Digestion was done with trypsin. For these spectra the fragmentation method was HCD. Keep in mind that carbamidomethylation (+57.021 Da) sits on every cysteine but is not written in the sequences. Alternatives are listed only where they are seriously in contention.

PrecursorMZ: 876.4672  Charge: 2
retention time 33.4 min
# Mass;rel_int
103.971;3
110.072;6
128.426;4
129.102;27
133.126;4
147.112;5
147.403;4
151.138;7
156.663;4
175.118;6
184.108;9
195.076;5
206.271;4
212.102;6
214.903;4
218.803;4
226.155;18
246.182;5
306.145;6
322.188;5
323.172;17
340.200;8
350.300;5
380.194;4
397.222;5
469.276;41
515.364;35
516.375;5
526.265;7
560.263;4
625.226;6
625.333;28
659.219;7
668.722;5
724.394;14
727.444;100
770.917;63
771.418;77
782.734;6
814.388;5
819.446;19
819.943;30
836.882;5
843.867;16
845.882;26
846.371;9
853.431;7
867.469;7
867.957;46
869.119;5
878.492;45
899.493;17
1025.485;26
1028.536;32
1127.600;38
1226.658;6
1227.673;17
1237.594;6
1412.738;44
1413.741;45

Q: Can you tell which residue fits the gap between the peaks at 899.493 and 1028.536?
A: Gap 129.043: glutamate (E), residue mass 129.043.

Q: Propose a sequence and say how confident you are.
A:
#1 NPKGEVVEGDPDKVLR (confidence 0.99)

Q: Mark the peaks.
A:
- 175.118: y1 +R
- 515.364: y4 +KVL
- 727.444: y6 +PD
- 899.493: y8 +GD
- 1028.536: y9 +E
- 1127.600: y10 +V
- 1226.658: y11 +V
- 1412.738: y13 +GE
- 770.917: y14++ +K
- 819.446: y15++ +P
- 212.102: b2 +NP
- 340.200: b3 +K
- 397.222: b4 +G
- 526.265: b5 +E
- 625.333: b6 +V
- 724.394: b7 +V
- 853.431: b8 +E
- 1025.485: b10 +GD
- 195.076: b2-NH3
- 322.188: b3-H2O
- 323.172: b3-NH3
- 380.194: b4-NH3
- 184.108: a2
- 867.469: prec-H2O++
- 867.957: prec-NH3++
- 226.155: int. PK
- 771.418: y14++ M+1
- 819.943: y15++ M+1
- 1413.741: y13 M+1